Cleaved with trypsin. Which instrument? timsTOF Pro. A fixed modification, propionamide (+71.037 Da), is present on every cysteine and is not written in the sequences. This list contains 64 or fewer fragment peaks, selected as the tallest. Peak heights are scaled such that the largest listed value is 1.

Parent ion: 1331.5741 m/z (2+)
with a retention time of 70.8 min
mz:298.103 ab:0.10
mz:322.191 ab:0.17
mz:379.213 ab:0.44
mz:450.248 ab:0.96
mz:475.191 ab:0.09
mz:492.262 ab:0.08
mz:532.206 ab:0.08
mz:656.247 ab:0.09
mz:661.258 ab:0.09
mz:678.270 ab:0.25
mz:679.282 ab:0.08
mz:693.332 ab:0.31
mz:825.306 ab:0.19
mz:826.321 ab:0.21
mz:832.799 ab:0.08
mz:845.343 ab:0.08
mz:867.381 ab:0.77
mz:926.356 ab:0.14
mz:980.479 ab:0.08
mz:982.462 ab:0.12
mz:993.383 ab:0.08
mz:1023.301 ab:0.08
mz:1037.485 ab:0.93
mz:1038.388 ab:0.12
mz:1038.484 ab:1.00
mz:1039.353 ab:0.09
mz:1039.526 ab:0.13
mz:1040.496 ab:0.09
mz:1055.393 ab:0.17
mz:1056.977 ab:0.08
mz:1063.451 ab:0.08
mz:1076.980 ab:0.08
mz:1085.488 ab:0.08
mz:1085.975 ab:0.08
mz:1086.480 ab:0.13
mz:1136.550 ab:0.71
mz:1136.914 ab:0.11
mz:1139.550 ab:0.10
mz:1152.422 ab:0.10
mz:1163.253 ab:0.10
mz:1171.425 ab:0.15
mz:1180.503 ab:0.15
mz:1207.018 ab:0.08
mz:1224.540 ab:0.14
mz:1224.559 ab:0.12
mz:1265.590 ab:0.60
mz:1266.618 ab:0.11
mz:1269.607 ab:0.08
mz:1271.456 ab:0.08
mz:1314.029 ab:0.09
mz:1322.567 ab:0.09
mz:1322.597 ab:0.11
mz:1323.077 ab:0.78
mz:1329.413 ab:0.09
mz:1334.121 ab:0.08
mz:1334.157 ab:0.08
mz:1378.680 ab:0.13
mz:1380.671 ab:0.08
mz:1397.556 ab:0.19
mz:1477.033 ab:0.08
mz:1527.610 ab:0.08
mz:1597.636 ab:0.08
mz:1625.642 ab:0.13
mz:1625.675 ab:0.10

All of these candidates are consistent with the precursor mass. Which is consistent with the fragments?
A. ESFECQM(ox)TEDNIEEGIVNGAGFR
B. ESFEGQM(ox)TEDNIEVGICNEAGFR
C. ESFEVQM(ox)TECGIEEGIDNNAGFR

Answer B: ESFEGQM(ox)TEDNIEVGICNEAGFR.

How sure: almost certain
Fragment matches:
y2 322.191
y3 379.213
y4 450.248
b4-H2O 475.191
b5-H2O 532.206
b6-NH3 661.258
b6 678.270
y6 693.332
b7 825.306
y7 867.381
b8 926.356
y8 980.479
y9 1037.485
b9-NH3 1038.388
y9 isotope 1038.484
b9 1055.393
y18 2+ 1056.977
y19-NH3 2+ 1076.980
y19 2+ 1085.488
y10 1136.550
b10-H2O 1152.422
y11 1265.590
p-H2O 2+ 1322.567
p-NH3 2+ 1323.077
y12 1378.680
b12 1397.556
b14 1625.675